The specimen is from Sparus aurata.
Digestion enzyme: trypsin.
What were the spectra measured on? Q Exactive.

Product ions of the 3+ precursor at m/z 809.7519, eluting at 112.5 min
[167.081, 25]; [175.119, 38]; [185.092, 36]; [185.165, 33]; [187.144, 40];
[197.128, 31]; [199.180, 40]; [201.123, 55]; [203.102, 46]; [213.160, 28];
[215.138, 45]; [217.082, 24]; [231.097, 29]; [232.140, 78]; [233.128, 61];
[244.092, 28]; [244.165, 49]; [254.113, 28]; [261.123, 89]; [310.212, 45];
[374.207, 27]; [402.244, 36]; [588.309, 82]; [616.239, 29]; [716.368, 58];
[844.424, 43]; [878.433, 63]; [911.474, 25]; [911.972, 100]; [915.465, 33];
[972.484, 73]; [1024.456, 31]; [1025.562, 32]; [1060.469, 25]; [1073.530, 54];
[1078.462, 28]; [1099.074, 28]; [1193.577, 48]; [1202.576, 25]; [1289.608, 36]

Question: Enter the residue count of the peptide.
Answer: 24 residues long.

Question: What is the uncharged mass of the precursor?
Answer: Neutral mass: 2426.234 Da; formula: (m/z − 1.00728) × 3.

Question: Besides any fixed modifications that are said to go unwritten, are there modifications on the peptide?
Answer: No, nothing to report.

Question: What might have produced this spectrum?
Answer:
1. LLQGQGVDTLLSETGAQQGEAVGR | 99%

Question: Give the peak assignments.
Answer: 588.309 -> y6; 232.140 -> y2; 972.484 -> y10; 716.368 -> y7; 1073.530 -> y11; 844.424 -> y8; 199.180 -> a2; 175.119 -> y1; 402.244 -> y4; 1289.608 -> y13; 915.465 -> y9; 1025.562 -> b10; 1202.576 -> y12